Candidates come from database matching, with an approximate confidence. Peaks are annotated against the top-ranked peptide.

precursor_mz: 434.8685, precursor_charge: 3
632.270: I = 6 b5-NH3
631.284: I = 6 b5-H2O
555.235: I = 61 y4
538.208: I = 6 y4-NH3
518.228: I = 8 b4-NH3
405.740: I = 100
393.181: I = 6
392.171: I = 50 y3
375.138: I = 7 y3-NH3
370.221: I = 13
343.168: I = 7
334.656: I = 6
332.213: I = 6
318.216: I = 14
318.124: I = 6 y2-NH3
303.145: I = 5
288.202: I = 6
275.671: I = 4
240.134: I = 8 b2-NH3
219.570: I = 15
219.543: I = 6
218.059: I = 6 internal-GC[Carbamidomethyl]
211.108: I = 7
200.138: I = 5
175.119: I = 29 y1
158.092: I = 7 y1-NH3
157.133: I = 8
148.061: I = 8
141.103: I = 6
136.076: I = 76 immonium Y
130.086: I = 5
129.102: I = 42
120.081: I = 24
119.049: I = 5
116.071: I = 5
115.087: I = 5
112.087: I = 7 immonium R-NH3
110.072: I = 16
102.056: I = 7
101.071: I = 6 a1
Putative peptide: QKYDNVYGC[Carbamidomethyl]R
Reliability: 0.90
Competing matches: nothing close
Elemental formula: C55H83N17O18S; Precursor error: +1.1 ppm; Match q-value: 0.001; Species: Plasmodium falciparum; Measured neutral mass: 1301.584 Da

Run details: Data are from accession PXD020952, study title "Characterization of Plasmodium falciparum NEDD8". Derived from Plasmodium falciparum D10. Recorded for this sample: strain: D10; material: asexual erythrocytic stage parasites (saponin-isolated); treatment: anti-HA immunoprecipitation; medium: RPMI1640-albumax in human erythrocytes; time: asynchronous culture; extract: anti-HA immunoprecipitate, in-gel trypsin digest. Enzymatic digestion was performed using trypsin. The instrument was Q Exactive HF, and the fragmentation method was HCD.